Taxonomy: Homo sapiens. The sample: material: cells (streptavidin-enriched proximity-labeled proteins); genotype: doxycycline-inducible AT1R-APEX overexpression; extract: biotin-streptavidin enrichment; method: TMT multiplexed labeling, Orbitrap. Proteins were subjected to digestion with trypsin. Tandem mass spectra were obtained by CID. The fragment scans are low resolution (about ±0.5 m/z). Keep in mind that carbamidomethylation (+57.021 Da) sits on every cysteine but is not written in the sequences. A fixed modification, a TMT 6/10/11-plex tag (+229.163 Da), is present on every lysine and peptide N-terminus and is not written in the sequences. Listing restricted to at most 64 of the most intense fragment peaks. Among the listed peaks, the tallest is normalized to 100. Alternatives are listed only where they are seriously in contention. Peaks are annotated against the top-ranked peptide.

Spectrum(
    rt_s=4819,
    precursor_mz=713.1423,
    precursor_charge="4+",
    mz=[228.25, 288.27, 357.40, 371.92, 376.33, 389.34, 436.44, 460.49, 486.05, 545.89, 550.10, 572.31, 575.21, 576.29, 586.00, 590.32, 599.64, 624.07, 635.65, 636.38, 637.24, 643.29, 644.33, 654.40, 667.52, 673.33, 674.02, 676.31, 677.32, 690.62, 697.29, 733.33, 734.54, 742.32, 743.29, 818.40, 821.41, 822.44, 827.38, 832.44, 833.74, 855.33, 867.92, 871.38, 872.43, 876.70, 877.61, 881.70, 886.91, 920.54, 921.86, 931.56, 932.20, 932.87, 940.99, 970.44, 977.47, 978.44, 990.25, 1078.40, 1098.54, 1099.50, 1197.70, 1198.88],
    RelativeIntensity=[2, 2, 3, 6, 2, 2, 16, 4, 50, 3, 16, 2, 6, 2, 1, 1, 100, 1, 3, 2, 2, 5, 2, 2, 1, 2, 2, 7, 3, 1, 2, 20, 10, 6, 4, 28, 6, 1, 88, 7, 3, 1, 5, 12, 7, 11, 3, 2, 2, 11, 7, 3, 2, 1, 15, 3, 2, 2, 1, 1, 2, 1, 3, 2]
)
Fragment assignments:
* 389.34 = y3
* 436.44 = b7++
* 486.05 = b8++
* 575.21 = y5
* 576.29 = y5 13C
* 599.64 = b10++
* 643.29 = b5
* 644.33 = b5 13C
* 676.31 = y6
* 677.32 = y6 13C
* 733.33 = y7
* 742.32 = b6
* 827.38 = y16++
* 832.44 = y8
* 871.38 = b7
* 872.43 = b7 13C
* 876.70 = y17++
* 931.56 = y18-H2O++
* 940.99 = y18++
* 970.44 = b8
Best match: SPTGAVEVQVPEDPVVALVGTDATLR (confident, 99%)
Calculated mass: 2848.5385 Da; Precursor mass error: +0.6 ppm; Explained intensity: 69%; Backbone bonds with an ion: 11 of 25; Observed mass: 2848.540 Da